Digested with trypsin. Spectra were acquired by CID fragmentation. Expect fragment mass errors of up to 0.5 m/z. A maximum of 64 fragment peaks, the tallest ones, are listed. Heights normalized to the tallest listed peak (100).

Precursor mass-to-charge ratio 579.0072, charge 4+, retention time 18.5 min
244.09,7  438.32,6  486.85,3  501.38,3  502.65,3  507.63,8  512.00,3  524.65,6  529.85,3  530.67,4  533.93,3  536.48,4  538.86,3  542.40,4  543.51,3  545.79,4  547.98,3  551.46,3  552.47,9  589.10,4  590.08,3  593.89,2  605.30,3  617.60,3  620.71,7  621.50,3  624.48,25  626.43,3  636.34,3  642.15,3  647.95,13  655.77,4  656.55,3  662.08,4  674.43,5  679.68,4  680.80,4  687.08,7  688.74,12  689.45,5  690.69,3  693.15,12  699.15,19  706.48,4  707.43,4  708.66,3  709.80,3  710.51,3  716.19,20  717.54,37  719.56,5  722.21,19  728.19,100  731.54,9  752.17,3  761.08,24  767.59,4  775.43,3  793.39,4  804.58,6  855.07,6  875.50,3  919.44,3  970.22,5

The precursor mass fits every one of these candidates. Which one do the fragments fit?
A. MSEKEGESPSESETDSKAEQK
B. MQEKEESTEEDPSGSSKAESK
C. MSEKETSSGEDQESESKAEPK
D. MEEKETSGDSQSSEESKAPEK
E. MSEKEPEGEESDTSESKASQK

(C)
The matched b and y ions number 10 for A, 6 for B, 23 for C, 8 for D and 9 for E.

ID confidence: 0.99
Matched peaks: [(244.09, "y2"), (507.63, "y14+++"), (605.30, "b5"), (624.48, "y11++"), (647.95, "b18+++"), (688.74, "y12++"), (693.15, "y19-H2O+++"), (699.15, "y19+++"), (717.54, "y13++"), (722.21, "y20-H2O+++"), (728.19, "y20+++"), (761.08, "y14++"), (793.39, "b7"), (855.07, "y16++"), (875.50, "y8")]